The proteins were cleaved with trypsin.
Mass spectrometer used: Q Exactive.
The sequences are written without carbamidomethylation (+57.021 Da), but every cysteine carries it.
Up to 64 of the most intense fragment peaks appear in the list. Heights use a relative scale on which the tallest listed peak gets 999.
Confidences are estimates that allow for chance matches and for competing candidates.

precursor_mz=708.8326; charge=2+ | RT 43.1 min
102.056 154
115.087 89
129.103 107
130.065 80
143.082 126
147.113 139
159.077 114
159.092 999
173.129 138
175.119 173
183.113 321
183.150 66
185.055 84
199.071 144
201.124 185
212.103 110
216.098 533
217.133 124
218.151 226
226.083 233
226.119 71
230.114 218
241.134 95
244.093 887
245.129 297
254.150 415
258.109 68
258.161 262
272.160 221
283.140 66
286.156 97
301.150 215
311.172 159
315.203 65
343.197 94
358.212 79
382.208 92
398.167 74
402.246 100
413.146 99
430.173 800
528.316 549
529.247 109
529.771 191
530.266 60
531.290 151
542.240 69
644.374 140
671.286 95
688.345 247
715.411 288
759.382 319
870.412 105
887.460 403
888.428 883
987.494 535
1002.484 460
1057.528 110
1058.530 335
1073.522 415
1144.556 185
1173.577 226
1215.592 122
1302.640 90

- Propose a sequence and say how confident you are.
  * NEWVEACPNVAK [99%]

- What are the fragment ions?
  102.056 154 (immonium E)
115.087 89 (unknown)
129.103 107 (y1-H2O)
130.065 80 (unknown)
143.082 126 (unknown)
147.113 139 (y1)
159.077 114 (unknown)
159.092 999 (immonium W)
173.129 138 (unknown)
175.119 173 (unknown)
183.113 321 (unknown)
183.150 66 (unknown)
185.055 84 (unknown)
199.071 144 (unknown)
201.124 185 (y2-NH3)
212.103 110 (PN internal)
216.098 533 (a2)
217.133 124 (unknown)
218.151 226 (y2)
226.083 233 (b2-H2O)
226.119 71 (unknown)
230.114 218 (unknown)
241.134 95 (unknown)
244.093 887 (b2)
245.129 297 (unknown)
254.150 415 (unknown)
258.109 68 (unknown)
258.161 262 (WV-CO internal)
272.160 221 (unknown)
283.140 66 (unknown)
286.156 97 (WV internal)
301.150 215 (unknown)
311.172 159 (PNV internal)
315.203 65 (unknown)
343.197 94 (unknown)
358.212 79 (unknown)
382.208 92 (PNVA internal)
398.167 74 (unknown)
402.246 100 (unknown)
413.146 99 (b3-NH3)
430.173 800 (b3)
528.316 549 (y5)
529.247 109 (b4)
529.771 191 (unknown)
530.266 60 (unknown)
531.290 151 (unknown)
542.240 69 (unknown)
644.374 140 (unknown)
671.286 95 (unknown)
688.345 247 (y6)
715.411 288 (unknown)
759.382 319 (y7)
870.412 105 (y8-H2O)
887.460 403 (unknown)
888.428 883 (y8)
987.494 535 (y9)
1002.484 460 (unknown)
1057.528 110 (unknown)
1058.530 335 (unknown)
1073.522 415 (unknown)
1144.556 185 (unknown)
1173.577 226 (y10)
1215.592 122 (unknown)
1302.640 90 (unknown)
Probable co-eluting peptide: ISAAADGDALEQVR, charge 2, m/z 708.36; its peaks: 175.119 (y1), 272.160 (b3), 343.197 (b4), 402.246 (y3), 531.290 (y4), 644.374 (y5), 715.411 (y6), 887.460 (y8), 1002.484 (y9), 1073.522 (y10), 1144.556 (y11), 1215.592 (y12), 1302.640 (y13)